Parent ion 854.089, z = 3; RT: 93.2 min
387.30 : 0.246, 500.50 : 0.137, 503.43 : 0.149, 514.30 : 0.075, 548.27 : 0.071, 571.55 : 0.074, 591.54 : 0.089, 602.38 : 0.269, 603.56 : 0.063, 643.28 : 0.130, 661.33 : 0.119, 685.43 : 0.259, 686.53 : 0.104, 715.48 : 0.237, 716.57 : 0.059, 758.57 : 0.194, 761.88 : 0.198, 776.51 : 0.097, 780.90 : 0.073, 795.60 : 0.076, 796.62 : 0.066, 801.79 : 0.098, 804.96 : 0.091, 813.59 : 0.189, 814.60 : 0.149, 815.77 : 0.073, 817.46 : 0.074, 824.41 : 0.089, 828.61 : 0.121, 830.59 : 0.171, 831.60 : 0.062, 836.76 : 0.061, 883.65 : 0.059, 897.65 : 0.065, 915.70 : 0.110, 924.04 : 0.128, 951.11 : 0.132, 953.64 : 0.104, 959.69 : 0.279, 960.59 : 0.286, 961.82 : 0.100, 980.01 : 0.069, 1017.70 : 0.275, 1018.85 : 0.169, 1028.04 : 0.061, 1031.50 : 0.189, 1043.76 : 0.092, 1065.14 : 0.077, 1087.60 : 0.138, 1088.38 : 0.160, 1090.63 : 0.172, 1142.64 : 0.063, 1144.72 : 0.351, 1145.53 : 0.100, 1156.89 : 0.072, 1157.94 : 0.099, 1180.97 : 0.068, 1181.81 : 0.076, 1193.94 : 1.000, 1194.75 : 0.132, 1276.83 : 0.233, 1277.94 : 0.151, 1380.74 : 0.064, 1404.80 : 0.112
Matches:
1. (cam)-TNC(cam)DLYEKLGEYGFQNAILVR [fair, 65%]
Observed mass: 2559.245 Da
Identified fragments:
| m/z | ion |
|---|---|
| 387.30 | y(3) |
| 500.50 | y(4) |
| 571.55 | y(5) |
| 685.43 | y(6) |
| 813.59 | y(7) |
| 960.59 | y(8) |
| 1017.70 | y(9) |
| 1180.97 | y(10) |
| 1144.72 | y(19)++ |
| 801.79 | y(20)+++ |
| 548.27 | b(4) |
| 661.33 | b(5) |
| 824.41 | b(6) |
| 953.64 | b(7) |
| 1380.74 | b(11) |
| 1087.60 | b(18)++ |
| 1193.94 | b(20)++ |
| 643.28 | b(5)-H2O |
| 686.53 | y(6) iso1 |
| 1018.85 | y(9) iso1 |

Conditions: The sample was prepared from Mus musculus. Recorded for this sample: strain: C57BL/6J; material: soleus muscle; treatment: spaceflight. The peptides come from proteins digested with trypsin. Spectra were acquired on LTQ Orbitrap Elite. Fragment m/z values are accurate only to about 0.5.